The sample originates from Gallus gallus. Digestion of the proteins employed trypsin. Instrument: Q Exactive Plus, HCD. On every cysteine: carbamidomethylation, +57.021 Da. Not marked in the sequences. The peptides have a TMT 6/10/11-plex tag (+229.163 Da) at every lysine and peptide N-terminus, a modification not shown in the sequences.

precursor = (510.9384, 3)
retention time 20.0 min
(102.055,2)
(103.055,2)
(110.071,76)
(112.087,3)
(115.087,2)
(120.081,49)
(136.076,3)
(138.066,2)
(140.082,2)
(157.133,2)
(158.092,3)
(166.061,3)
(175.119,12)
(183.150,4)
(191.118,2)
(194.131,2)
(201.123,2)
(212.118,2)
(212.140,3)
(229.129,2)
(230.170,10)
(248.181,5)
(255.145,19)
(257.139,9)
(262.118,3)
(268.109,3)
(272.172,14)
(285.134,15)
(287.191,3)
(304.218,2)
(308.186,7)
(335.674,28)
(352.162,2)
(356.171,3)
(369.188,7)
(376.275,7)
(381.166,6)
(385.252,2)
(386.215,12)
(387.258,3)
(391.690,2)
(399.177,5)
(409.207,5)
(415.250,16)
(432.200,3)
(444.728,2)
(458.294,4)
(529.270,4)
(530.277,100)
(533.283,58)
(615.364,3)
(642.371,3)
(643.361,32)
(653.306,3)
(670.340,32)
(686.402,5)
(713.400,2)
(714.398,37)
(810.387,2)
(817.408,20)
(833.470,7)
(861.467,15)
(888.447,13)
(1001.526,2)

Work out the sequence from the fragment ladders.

Precursor m/z 510.9384, charge 3+, neutral mass 1529.793 Da.

y series, C-terminal end first, starting from the mass of water plus a proton (19.018):
y1 175.119: +156.101 = R
y2 272.172: +97.053 = P
y3 386.215: +114.043 = N
y4 533.283: +147.068 = F
y5 670.340: +137.057 = H
y6 817.408: +147.068 = F
y7 888.447: +71.039 = A
y8 1001.526: +113.079 = L/I
From the last y ion up to MH+: 529.27 = a gap that fits H + Y, or N + W, after taking off the terminal +229.16 (order open)

b series, N-terminal end first, starting from the mass of a proton (1.007):
b1 287.191: +286.184 = G with the terminal +229.16
b2 415.250: +128.059 = Q
b3 530.277: +115.027 = D
b4 643.361: +113.084 = L/I
b5 714.398: +71.037 = A
b6 861.467: +147.069 = F

Assigned peptide GQDIAFHFNPR, theoretical mass 1529.794 Da. The mass differences alone cannot distinguish L from I.

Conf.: secure
What each peak is:
immonium H: 110.071
immonium R-NH3: 112.087
immonium F: 120.081
y1-NH3: 158.092
y1: 175.119
intact tag: 230.170
y2-NH3: 255.145
internal FH-CO: 257.139
internal FN: 262.118
y2: 272.172
internal FH: 285.134
b1: 287.191
y5^2: 335.674
internal AFH: 356.171
y3-NH3: 369.188
y3: 386.215
a2: 387.258
internal HFN: 399.177
y6^2: 409.207
b2: 415.250
internal FHF: 432.200
y7^2: 444.728
b3: 530.277
y4: 533.283
a4: 615.364
b4: 643.361
y5: 670.340
a5: 686.402
b5: 714.398
y6: 817.408
a6: 833.470
b6: 861.467
y7: 888.447
y8: 1001.526